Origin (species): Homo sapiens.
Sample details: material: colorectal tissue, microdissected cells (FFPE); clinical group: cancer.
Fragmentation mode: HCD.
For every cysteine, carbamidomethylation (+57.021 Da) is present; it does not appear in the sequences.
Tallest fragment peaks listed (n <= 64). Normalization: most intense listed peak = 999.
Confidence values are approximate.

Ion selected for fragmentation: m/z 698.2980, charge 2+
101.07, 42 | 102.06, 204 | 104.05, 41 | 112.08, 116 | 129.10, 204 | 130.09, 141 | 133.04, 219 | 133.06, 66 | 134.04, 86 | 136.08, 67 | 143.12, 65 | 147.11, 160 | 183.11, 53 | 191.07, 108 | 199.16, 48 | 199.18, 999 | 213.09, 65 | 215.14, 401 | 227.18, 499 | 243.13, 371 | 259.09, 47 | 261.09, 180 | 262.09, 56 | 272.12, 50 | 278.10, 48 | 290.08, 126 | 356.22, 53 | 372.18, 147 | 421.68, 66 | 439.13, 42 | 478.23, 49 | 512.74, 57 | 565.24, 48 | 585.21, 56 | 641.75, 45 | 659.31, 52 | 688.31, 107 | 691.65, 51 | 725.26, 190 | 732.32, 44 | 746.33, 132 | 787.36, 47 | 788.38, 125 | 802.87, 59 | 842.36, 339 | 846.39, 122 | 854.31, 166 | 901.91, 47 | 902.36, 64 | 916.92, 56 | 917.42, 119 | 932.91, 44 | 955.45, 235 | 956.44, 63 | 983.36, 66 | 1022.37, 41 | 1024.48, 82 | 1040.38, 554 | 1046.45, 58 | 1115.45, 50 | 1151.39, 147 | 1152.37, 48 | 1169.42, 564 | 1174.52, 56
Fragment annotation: immonium E 102.06, immonium M 104.05, immonium C(cam) 133.04, y1 134.04, y2 191.07, a2 199.18, int LE-28 215.14, b2 227.18, int LE 243.13, int EE 259.09, int EC-28 262.09, y3 278.10, int EC 290.08, b3 356.22, y5 565.24, y10^2 585.21, y11^2 641.75, y6 725.26, y7 854.31, y8 983.36, y9-18 1022.37, y9 1040.38, y10-18 1151.39, y10-17 1152.37, y10 1169.42
Best candidate: LLEGEECRMSGD - 99%
Chemical formula: C54H90N16O23S2 | Theoretical neutral mass: 1394.5806 Da | Precursor mass error: +0.6 ppm | From protein: Keratin, type II cytoskeletal 2 epidermal (KRT2, P35908) | Residues: 483-494 | Organism: Homo sapiens | Neutral mass: 1394.581 Da | Order taken from the database: R8-M9